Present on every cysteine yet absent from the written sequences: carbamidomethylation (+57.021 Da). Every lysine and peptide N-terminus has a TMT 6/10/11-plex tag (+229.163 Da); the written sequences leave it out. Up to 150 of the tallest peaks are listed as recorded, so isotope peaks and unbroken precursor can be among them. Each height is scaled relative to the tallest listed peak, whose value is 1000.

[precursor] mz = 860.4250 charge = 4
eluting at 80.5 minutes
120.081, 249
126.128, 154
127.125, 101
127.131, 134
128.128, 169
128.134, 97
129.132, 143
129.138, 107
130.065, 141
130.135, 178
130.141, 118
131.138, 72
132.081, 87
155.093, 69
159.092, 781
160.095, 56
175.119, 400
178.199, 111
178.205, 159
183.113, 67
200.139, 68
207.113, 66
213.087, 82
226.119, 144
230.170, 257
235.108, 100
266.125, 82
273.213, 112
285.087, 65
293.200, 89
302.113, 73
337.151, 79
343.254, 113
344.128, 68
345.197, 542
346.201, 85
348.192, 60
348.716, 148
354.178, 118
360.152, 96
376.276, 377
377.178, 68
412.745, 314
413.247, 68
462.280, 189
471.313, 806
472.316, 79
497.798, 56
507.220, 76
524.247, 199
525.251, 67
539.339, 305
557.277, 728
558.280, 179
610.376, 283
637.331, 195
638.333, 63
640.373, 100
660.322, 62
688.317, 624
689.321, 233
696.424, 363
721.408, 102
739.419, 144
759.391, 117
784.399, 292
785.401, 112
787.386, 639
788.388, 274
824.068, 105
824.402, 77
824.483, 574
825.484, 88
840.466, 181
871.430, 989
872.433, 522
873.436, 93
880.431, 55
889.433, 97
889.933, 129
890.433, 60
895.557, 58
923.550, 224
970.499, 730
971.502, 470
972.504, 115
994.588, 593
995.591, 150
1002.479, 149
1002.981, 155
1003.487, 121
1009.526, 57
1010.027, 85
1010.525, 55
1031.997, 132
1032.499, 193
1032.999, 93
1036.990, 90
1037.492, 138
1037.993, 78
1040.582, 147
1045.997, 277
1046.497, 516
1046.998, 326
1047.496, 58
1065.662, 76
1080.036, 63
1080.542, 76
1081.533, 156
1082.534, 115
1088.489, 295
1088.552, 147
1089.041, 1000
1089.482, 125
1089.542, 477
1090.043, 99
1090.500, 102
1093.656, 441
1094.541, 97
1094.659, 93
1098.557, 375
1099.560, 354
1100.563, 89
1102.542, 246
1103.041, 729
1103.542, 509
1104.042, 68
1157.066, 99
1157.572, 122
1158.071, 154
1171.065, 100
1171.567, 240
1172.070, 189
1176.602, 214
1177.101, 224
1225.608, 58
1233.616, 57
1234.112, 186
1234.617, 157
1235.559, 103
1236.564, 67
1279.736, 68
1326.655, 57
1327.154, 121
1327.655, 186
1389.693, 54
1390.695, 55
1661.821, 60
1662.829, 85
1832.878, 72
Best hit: DPDMVWDFWSLRPESLHQVSFLFSDR, 0.99
Modified residues: only the fixed ones
Molecular formula: C156[13C]4H229N38[15N]O44S
Calculated mass: 3437.6706 Da
Mass error: +0.1 ppm
Bonds covered: 20 of 25
Order not shown by the fragments: P2-D3, S10-R12, P13-E14, S24-D25
Annotated peaks:
120.081  immonium F
126.128  reporter ion
127.125  reporter ion
127.131  reporter ion
128.128  reporter ion
128.134  reporter ion
129.132  reporter ion
129.138  reporter ion
130.135  reporter ion
130.141  reporter ion
131.138  reporter ion
159.092  immonium W
160.095  immonium W+i
175.119  y1
207.113  internal-SF-CO
213.087  internal-PD
230.170  intact tag
235.108  internal-SF
266.125  internal-HQ
302.113  internal-WD
344.128  internal-PDM
345.197  b1
346.201  b1+i
348.192  internal-SFL
360.152  y3-NH3
377.178  y3
507.220  y4-NH3
524.247  y4
525.251  y4+i
557.277  b3
558.280  b3+i
637.331  y5
638.333  y5+i
660.322  a4
688.317  b4
689.321  b4+i
759.391  a5
784.399  y6
785.401  y6+i
787.386  b5
788.388  b5+i
871.430  y7
872.433  y7+i
873.436  y7+2i
880.431  b12-H2O^2
889.433  b12^2
889.933  b12^2+i
890.433  b12^2+2i
970.499  y8
971.502  y8+i
972.504  y8+2i
1002.479  b14^2
1002.981  b14^2+i
1003.487  b14^2+2i
1009.526  y17^2
1010.027  y17^2+i
1010.525  y17^2+2i
1036.990  b15-H2O^2
1037.492  b15-NH3^2
1037.993  b15-NH3^2+i
1045.997  b15^2
1046.497  b15^2+i
1046.998  b15^2+2i
1047.496  b15^2+3i
1081.533  y9-NH3
1082.534  y9-NH3+i
1088.489  b7
1098.557  y9
1099.560  y9+i
1100.563  y9+2i
1102.542  b16^2
1171.065  b17^2
1171.567  b17^2+i
1172.070  b17^2+2i
1233.616  y20^2
1235.559  b8
1236.564  b8+i
1326.655  y21^2
1327.154  y21^2+i
1327.655  y21^2+2i
1661.821  y14
1662.829  y14+i

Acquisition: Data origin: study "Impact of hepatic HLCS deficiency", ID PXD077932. The sample under study is from Mus musculus. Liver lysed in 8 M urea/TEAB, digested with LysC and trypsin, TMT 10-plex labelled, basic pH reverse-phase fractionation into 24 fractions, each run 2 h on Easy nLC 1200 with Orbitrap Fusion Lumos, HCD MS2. Sample details: run type: fraction series; material: liver; genotype: Hlcs floxed; time: 24 h fasted; tmt mix: eGFP-injected control and iCre-injected Hlcs liver knockout; fraction: 11. The proteins underwent trypsin digestion. Setup: Orbitrap Fusion Lumos, HCD.